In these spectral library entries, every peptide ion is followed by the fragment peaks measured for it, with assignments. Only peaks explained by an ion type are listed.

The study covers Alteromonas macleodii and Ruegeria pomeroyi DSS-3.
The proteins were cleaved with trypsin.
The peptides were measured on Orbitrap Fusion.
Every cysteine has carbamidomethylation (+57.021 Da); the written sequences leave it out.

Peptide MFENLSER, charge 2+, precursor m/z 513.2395
(158.092;6) y1-NH3+
(175.119;31) y1+
(217.082;4) internal SE
(226.082;3) internal EN-H2O
(228.133;3) internal NL
(244.092;6) internal EN
(249.123;9) internal FE-CO
(251.121;100) a2+
(277.118;9) internal FE
(279.117;15) b2+
(287.135;4) y2-NH3+
(304.161;6) y2+
(374.167;7) y3-NH3+
(391.197;22) y3+
(504.279;15) y4+
(601.294;8) y5-NH3+
(618.320;49) y5+
(729.352;14) y6-H2O+
(747.362;93) y6+
(877.405;3) y7-NH3+
(894.430;49) y7+
Estimated confidence: 0.99

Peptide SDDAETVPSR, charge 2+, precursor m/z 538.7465
(159.077;12) internal DA-CO
(175.072;26) a2+
(175.119;24) y1+
(187.072;14) internal DA
(201.087;7) internal AE
(203.067;52) b2+
(231.062;7) internal DD
(262.151;5) y2+
(300.083;11) b3-H2O+
(302.099;7) internal DDA
(316.115;6) internal DAE
(318.094;78) b3+
(341.194;7) y3-H2O+
(342.177;34) y3-NH3+
(359.204;100) y3+
(361.135;6) a4+
(371.119;7) b4-H2O+
(389.130;13) b4+
(458.273;35) y4+
(559.321;99) y5+
(601.213;5) b6-H2O+
(670.352;14) y6-H2O+
(688.363;69) y6+
(741.391;6) y7-H2O+
(759.400;39) y7+
(874.427;37) y8+
Estimated confidence: 0.99

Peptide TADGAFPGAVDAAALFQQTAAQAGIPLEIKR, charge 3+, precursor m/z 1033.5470
(155.081;10) b2-H2O+
(173.092;17) b2+
(175.119;22) y1+
(226.119;18) internal PGA
(244.093;34) internal ADG
(270.108;13) b3-H2O+
(276.134;12) internal FQ
(288.118;14) b3+
(315.130;10) internal ADGA
(325.187;19) internal PGAV
(327.130;21) b4-H2O+
(345.140;11) b4+
(398.167;54) b5-H2O+
(416.178;26) b5+
(416.297;13) y3+
(440.214;24) internal PGAVD
(535.251;12) a6+
(545.236;33) b6-H2O+
(563.246;16) b6+
(755.477;100) y6+
(925.583;36) y8+
(996.621;29) y9+
(1124.679;20) y10+
(1195.716;28) y11+
(1266.755;21) y12+
(1367.802;24) y13+
(1495.860;18) y14+
(1623.923;20) y15+
(1770.989;30) y16+
(1884.077;14) y17+
(1955.120;13) y18+
Estimated confidence: 0.99

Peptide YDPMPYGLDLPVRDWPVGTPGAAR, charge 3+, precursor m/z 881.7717
(175.119;6) y1+
(201.105;18) internal PM-CO
(213.086;5) internal DP
(229.100;11) internal PM
(233.128;11) internal PY-CO
(251.103;6) a2+
(261.122;4) internal PY
(279.097;6) b2+
(318.146;4) internal PYG
(344.127;4) internal DPM
(376.150;11) b3+
(404.223;4) y9-H2O++
(471.267;5) y5+
(546.251;4) internal PYGLD
(629.333;5) y7+
(728.401;3) y8+
(739.893;11) y14++
(796.437;27) y15++
(825.461;6) y9+
(853.946;7) y16++
(939.001;17) y18++
(1011.534;10) y10+
(1020.537;12) y19++
(1060.559;5) y20-NH3++
(1069.063;68) y20++
(1069.563;100) y20++ isotope
(1134.590;5) y21++
(1183.109;8) y22++
(1183.607;13) y22++ isotope
Estimated confidence: 0.99